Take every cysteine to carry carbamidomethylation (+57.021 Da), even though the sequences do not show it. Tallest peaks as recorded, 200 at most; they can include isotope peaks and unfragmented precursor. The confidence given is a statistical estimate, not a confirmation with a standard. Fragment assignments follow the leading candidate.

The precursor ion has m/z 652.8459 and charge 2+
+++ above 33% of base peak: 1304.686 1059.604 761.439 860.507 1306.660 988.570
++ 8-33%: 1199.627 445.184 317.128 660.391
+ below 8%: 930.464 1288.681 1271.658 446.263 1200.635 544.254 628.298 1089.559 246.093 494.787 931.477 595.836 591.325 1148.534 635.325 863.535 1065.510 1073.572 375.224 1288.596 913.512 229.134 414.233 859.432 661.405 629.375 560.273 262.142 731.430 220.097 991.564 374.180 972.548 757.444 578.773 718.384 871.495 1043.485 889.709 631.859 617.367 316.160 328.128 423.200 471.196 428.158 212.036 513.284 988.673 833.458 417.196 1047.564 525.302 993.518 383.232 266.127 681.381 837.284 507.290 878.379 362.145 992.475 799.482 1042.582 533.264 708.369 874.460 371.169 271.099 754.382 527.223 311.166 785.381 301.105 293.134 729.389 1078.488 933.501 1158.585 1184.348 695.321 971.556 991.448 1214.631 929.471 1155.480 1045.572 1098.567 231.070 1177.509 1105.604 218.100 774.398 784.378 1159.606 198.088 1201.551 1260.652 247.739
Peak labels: 262.14 -> y2, 375.22 -> y3, 446.26 -> y4, 660.39 -> y5, 761.44 -> y6, 860.51 -> y7, 988.57 -> y8, 494.79 -> y8^2, 1059.60 -> y9, 246.09 -> b2, 317.13 -> b3, 445.18 -> b4, 544.25 -> b5, 859.43 -> b7, 930.46 -> b8, 1158.59 -> b10, 1042.58 -> y9-NH3, 428.16 -> b4-NH3, 527.22 -> b5-NH3, 513.28 -> b9-H2O^2, 218.10 -> a2, 1304.69 -> precursor
Matches:
  NMAQVTK[+86.0368]ALDK 90%
Modifications: hydroxyisobutyrylation on K7
Molecular formula: C55H97N15O19S
Error: -2.6 ppm
Share of listed intensity explained: 62%
Backbone bonds with an ion: 9 of 10
Taxon: Mus musculus

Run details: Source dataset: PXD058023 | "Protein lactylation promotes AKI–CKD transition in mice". The sample was taken from Mus musculus. Recorded for this sample: material: kidney. Cleaved with trypsin. Data acquired on timsTOF Pro. Note that fragments of known charge are reported as if singly charged.